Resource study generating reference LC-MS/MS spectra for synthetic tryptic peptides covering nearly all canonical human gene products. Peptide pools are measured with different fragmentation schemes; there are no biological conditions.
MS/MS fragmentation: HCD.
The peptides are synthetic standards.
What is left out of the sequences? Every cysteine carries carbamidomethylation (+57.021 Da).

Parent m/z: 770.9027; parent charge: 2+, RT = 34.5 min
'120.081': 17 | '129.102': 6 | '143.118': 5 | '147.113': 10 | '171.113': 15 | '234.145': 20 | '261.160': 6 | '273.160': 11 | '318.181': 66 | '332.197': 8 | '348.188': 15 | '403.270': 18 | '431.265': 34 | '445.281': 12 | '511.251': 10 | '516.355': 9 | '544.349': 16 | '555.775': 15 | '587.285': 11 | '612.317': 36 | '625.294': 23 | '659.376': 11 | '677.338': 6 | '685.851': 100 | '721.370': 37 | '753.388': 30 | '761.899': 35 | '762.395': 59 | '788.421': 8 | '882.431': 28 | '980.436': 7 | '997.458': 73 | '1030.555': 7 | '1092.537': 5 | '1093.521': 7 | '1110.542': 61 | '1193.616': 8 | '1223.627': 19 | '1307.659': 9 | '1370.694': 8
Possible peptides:
  VAFLLDEKNYNSK: 99%
Modified residues: none | Chemical formula: C70H109N17O22 | Calculated monoisotopic mass: 1539.7933 Da | Precursor error: -1.6 ppm | Share of listed intensity explained: 98% | Backbone bonds with an ion: 12 of 12 | Measured neutral mass: 1539.791 Da
Ions assigned:
y(11) 2+ 685.851
y(8) 997.458
b(3) 318.181
y(9) 1110.542
prec-NH3 2+ 762.395
y(12) 2+ 721.370
y(10) 2+ 612.317
prec-H2O 2+ 761.899
b(4) 431.265
y(6) 753.388
y(7) 882.431
y(5) 625.294
y(2) 234.145
y(10) 1223.627
a(4) 403.270
F immonium 120.081
b(5) 544.349
y(3) 348.188
y(9) 2+ 555.775
b(2) 171.113
int(AFLL) 445.281
b(6) 659.376
y(4) 511.251
y(1) 147.113
a(5) 516.355
b(11) 1307.659
y(11) 1370.694
b(10) 1193.616
b(7) 788.421
int(AFL) 332.197
y(8)-NH3 980.436
y(9)-NH3 1093.521
b(9) 1030.555
y(11)-NH3 2+ 677.338
int(FL) 261.160
y(1)-H2O 129.102
a(2) 143.118
y(9)-H2O 1092.537